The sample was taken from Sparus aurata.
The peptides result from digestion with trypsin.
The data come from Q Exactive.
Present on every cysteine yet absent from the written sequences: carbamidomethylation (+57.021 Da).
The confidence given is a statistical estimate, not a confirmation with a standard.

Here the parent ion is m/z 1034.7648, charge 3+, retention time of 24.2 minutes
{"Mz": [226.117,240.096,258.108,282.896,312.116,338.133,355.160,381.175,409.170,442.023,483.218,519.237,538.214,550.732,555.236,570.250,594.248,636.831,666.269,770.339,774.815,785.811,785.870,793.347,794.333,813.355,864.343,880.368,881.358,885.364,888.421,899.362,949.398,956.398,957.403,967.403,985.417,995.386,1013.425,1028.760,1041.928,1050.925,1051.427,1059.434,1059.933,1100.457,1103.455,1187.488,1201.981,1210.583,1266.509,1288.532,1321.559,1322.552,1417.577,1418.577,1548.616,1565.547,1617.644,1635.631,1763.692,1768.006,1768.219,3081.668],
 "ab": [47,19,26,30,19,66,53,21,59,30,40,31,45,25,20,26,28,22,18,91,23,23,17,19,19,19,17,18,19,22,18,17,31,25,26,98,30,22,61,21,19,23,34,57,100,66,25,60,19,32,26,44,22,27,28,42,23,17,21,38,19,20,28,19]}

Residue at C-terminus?
Residue: lysine (K).

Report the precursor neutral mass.
With 1.00728 as the proton mass, (m/z − 1.00728) × 3 = 3101.273 Da.

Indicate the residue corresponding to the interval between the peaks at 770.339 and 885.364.
Taking the difference yields 115.025, in agreement with aspartate (D), residue mass 115.027.

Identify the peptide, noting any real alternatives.
QPEAEQQSSPQEQSMETSSGADGGHDQEK (prob. 99%)

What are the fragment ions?
| m/z | ion |
|---|---|
| 226.117 | b2+ |
| 240.096 | internal EQ-H2O |
| 258.108 | internal EQ |
| 338.133 | b3-NH3+ |
| 355.160 | b3+ |
| 409.170 | b4-NH3+ |
| 483.218 | internal PQEQ |
| 519.237 | y4+ |
| 538.214 | b5-NH3+ |
| 550.732 | y11++ |
| 555.236 | b5+ |
| 570.250 | internal PQEQS |
| 594.248 | y12++ |
| 666.269 | b6-NH3+ |
| 770.339 | y7+ |
| 774.815 | y15++ |
| 793.347 | b7-H2O+ |
| 794.333 | b7-NH3+ |
| 880.368 | b8-H2O+ |
| 881.358 | b8-NH3+ |
| 885.364 | y8+ |
| 956.398 | y9+ |
| 957.403 | y9+ M+1 |
| 967.403 | b9-H2O+ |
| 985.417 | b9+ |
| 1013.425 | y10+ |
| 1028.760 | prec-H2O+++ |
| 1050.925 | y20-NH3++ |
| 1051.427 | y20-NH3++ M+1 |
| 1059.434 | y20++ |
| 1059.933 | y20++ M+1 |
| 1100.457 | y11+ |
| 1187.488 | y12+ |
| 1201.981 | y23-NH3++ |
| 1288.532 | y13+ |
| 1321.559 | b12-H2O+ |
| 1322.552 | b12-NH3+ |
| 1417.577 | y14+ |
| 1418.577 | y14+ M+1 |
| 1548.616 | y15+ |
| 1617.644 | y16-H2O+ |
| 1763.692 | y17+ |

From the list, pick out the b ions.
b2, b3, b5 and b9.

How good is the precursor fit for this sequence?
The theoretical value, m/z 1034.7657, yields a relative error of -0.8 ppm.

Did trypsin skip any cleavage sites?
None were missed.

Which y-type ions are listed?
y4, y7, y8, y9, y10, y11, y12, y13, y14, y15, y17 and y20.